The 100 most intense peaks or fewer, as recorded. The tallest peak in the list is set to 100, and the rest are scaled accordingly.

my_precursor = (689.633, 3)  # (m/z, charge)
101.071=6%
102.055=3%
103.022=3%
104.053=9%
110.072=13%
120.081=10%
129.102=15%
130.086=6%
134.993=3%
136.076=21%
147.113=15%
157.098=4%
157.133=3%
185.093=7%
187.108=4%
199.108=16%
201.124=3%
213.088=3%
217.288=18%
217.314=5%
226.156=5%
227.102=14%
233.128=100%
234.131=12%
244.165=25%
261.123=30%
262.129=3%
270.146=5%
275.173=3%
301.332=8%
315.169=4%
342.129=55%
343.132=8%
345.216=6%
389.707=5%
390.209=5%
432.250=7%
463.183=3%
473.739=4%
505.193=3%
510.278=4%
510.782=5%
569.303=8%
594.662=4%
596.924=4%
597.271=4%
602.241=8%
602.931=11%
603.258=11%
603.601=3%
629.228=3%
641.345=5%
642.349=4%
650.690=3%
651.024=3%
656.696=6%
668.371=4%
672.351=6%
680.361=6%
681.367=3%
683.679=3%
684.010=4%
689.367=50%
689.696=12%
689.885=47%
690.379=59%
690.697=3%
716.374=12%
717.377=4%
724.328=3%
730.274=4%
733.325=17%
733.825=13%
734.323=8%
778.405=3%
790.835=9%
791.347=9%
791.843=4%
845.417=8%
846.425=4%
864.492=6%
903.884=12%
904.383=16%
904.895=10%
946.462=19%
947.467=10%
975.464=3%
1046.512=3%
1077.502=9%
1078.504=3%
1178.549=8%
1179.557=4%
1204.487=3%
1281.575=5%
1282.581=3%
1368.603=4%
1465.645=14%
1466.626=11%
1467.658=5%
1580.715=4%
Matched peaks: 102.06 -> imm. E | 104.05 -> imm. M | 110.07 -> imm. H | 120.08 -> imm. F | 129.10 -> y1-H2O | 130.09 -> y1-NH3 | 136.08 -> imm. Y | 147.11 -> y1 | 157.10 -> PS-CO internal | 185.09 -> PS internal | 199.11 -> TP internal | 213.09 -> DP internal | 226.16 -> y2-H2O | 227.10 -> PE internal | 233.13 -> a2 | 234.13 -> a2 isotope | 244.17 -> y2 | 261.12 -> b2 | 262.13 -> b2 isotope | 342.13 -> PED internal | 343.13 -> PED internal isotope | 345.22 -> y3 | 432.25 -> y4 | 463.18 -> TMTE internal | 473.74 -> y8++ | 505.19 -> YPED internal | 569.30 -> y5 | 602.24 -> b5 | 602.93 -> y16+++ | 629.23 -> PEDPSC internal | 716.37 -> y6 | 717.38 -> y6 isotope | 724.33 -> y13-H2O++ | 733.33 -> y13++ | 733.83 -> y13++ isotope | 734.32 -> y13++ 2nd isotope | 790.84 -> y14++ | 845.42 -> y7 | 846.43 -> y7 isotope | 903.88 -> y16++ | 904.38 -> y16++ isotope | 946.46 -> y8 | 947.47 -> y8 isotope | 1077.50 -> y9 | 1078.50 -> y9 isotope | 1178.55 -> y10 | 1179.56 -> y10 isotope | 1281.58 -> y11 | 1282.58 -> y11 isotope | 1368.60 -> y12 | 1465.65 -> y13
Peptide matches:
1. PYPEDPSCTMTEFHSTPK | 0.99
PTMs: none | Formula: C90H131N21O31S2 | Monoisotopic mass: 2065.8761 Da | Bond coverage: 15 of 17 | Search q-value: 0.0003 | Protein match: Aminopeptidase N (Anpep, P97449) | Precursor neutral mass: 2065.877 Da

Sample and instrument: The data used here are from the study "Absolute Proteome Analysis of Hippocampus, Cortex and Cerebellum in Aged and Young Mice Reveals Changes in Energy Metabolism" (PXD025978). The origin of the sample is Mus musculus. Brain regions lysed in SDS; MED FASP digestion with LysC then trypsin without cysteine alkylation; LC-MS/MS on Q Exactive HF; MaxQuant analysis with total protein approach quantification. Conditions of this sample: strain: C57BL/10J; extract: SDS lysate, MED FASP LysC and trypsin digest. The peptides result from digestion with trypsin. Acquired on Q Exactive HF with HCD.